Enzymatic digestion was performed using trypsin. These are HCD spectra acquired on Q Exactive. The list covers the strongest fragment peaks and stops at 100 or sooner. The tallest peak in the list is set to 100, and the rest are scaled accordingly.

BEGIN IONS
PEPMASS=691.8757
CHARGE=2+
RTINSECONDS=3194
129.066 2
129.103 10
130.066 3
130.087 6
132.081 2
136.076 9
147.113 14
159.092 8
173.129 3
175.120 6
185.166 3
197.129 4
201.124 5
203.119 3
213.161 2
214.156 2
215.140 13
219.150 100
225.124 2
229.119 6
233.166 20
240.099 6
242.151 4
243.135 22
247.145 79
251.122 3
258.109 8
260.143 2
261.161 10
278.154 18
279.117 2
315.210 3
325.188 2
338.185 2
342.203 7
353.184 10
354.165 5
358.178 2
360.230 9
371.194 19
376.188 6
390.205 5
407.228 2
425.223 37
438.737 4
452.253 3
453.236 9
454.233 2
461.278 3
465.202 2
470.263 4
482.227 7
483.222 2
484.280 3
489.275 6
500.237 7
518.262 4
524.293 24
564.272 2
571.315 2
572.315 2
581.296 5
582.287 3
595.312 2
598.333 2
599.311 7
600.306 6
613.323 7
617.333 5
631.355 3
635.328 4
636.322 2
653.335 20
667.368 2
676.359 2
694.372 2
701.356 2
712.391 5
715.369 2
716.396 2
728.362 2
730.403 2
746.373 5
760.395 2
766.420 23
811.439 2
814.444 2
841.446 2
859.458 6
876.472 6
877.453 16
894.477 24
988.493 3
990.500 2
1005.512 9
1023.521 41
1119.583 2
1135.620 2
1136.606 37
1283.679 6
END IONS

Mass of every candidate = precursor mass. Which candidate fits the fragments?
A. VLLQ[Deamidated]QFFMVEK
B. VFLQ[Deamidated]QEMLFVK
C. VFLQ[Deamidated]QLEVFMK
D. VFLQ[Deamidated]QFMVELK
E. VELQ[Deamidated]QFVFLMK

(C)
How many b and y ions does each candidate match? 5 for A, 12 for B, 15 for C, 10 for D and 7 for E.

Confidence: 99%
Marked peaks:
y1-H2O: 129.103
y1-NH3: 130.087
y1: 147.113
internal EV-CO: 201.124
internal QL-CO: 214.156
internal LQ[Deamidated]-CO: 215.140
a2: 219.150
internal EV: 229.119
internal FL-CO: 233.166
internal QL: 242.151
internal LQ[Deamidated]: 243.135
b2: 247.145
internal FM-CO: 251.122
internal Q[Deamidated]Q: 258.109
y2-H2O: 260.143
internal FL: 261.161
y2: 278.154
internal FM: 279.117
internal LEV: 342.203
internal EVF-H2O: 358.178
b3: 360.230
internal LQ[Deamidated]Q: 371.194
internal EVF: 376.188
internal FLQ[Deamidated]: 390.205
y3: 425.223
y7-H2O++: 438.737
a4: 461.278
internal QLEV: 470.263
internal LQ[Deamidated]QL: 484.280
b4: 489.275
internal Q[Deamidated]QLE: 500.237
internal FLQ[Deamidated]Q: 518.262
y4: 524.293
b5-NH3: 600.306
b5: 617.333
y5-H2O: 635.328
y5: 653.335
y6: 766.420
b7-H2O: 841.446
b7: 859.458
y7-H2O: 876.472
y7-NH3: 877.453
y7: 894.477
y8-H2O: 1005.512
y8: 1023.521
y9-NH3: 1119.583
y9: 1136.606
y10: 1283.679